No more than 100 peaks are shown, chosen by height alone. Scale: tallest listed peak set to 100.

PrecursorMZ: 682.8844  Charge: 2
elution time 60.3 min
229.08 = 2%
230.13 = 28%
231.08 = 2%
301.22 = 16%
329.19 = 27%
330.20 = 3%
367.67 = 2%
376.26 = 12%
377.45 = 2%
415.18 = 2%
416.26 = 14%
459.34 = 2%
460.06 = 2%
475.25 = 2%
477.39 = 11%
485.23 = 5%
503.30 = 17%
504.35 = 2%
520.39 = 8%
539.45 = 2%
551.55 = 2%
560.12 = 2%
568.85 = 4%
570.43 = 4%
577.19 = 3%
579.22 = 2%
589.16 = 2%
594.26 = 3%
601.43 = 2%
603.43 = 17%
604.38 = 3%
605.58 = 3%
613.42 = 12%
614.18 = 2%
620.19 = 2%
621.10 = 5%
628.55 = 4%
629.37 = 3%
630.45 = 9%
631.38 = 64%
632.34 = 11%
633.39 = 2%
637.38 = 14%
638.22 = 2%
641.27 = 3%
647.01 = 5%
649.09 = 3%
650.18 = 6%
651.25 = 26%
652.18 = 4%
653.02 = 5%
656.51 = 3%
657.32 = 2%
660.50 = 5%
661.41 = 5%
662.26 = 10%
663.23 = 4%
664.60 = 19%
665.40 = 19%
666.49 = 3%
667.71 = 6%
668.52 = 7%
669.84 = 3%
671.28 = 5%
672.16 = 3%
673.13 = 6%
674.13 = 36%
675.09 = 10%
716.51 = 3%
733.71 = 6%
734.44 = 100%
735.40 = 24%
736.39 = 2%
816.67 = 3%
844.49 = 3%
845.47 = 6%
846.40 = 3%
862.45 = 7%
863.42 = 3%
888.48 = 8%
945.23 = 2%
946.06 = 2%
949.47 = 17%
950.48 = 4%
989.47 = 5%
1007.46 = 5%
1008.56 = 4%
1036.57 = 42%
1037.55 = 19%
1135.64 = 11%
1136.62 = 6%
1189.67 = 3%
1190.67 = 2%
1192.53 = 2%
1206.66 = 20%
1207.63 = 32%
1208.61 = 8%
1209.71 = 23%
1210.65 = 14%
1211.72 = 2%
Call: (+229.16)-VSSQPC(+57.02)TK(+229.16)
How sure: near certain, 99%
Formula: C52[13C]8H103N13[15N]2O18S
Calculated mass: 1363.7535 Da
Error: +0.5 ppm
Share of listed intensity explained: 53%
Bond coverage: 7 of 7
From protein: E3 SUMO-protein ligase PIAS2 (PIAS2, O75928)
Organism: Homo sapiens
Stretches of unproven order: none
Ions assigned: 301.22: a1, 329.19: b1, 376.26: y1, 377.45: y1 iso1, 416.26: b2, 459.34: y2-H2O, 477.39: y2, 485.23: b3-H2O, 503.30: b3, 504.35: b3 iso1, 613.42: b4-H2O, 631.38: b4, 632.34: b4 iso1, 637.38: y3, 638.22: y3 iso1, 674.13: precursor-H2O(2+), 734.44: y4, 735.40: y4 iso1, 844.49: y5-H2O, 845.47: y5-NH3, 846.40: y5-NH3 iso1, 862.45: y5, 863.42: y5 iso1, 888.48: b6, 949.47: y6, 950.48: y6 iso1, 989.47: b7, 1036.57: y7, 1037.55: y7 iso1

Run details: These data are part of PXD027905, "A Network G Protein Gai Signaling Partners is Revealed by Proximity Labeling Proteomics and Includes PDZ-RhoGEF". The analysed material came from Homo sapiens. Reduction with DTT, chloroacetamide alkylation, trypsin digestion, C18 desalting, TMT10plex labeling, pooled, high-pH reversed-phase fractionation into 8 fractions; nano-LC C18 50 cm, Orbitrap Fusion, multinotch SPS-MS3 quantitation. Protease used: trypsin. Precursors were fragmented using CID; instrument: Orbitrap Fusion. Low-resolution MS/MS; allow 0.5 m/z on fragment masses.